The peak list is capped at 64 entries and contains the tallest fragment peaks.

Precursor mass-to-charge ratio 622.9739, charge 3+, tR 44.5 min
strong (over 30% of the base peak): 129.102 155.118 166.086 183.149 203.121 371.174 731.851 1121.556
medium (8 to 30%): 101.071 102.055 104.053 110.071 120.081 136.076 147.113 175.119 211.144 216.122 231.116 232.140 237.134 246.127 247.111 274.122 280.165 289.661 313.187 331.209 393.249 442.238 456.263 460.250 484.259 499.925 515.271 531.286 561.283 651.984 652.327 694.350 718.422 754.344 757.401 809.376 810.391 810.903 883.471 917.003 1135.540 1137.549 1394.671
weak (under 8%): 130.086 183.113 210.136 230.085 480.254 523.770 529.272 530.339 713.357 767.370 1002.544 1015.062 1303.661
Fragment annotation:
102.055	immonium E
104.053	immonium M
136.076	immonium Y
175.119	y1
183.113	b2-CH4SO
232.140	y2
247.111	b2
313.187	int. PSK
331.209	y3
371.174	int. C[+57.0215]LP
442.238	y4-H2O
460.250	y4
484.259	int. IC[+57.0215]LP
531.286	y5
561.283	y10(2+)
694.350	y6
809.376	y7
810.903	y14(2+)
1121.556	y10
1394.671	y12
Putative peptide: VM[+15.9949]P[+15.9949]IC[+57.0215]LPSKDYAEVGR 75%
Measured neutral mass: 1865.900 Da

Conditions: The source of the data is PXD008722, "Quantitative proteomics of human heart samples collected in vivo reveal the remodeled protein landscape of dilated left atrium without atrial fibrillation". Organism(s): Homo sapiens. Conditions of this sample: material: right atrium biopsy; clinical group: mitral valve regurgitation; fraction: 4. Digestion: trypsin. Fragmentation: HCD; instrument: Q Exactive.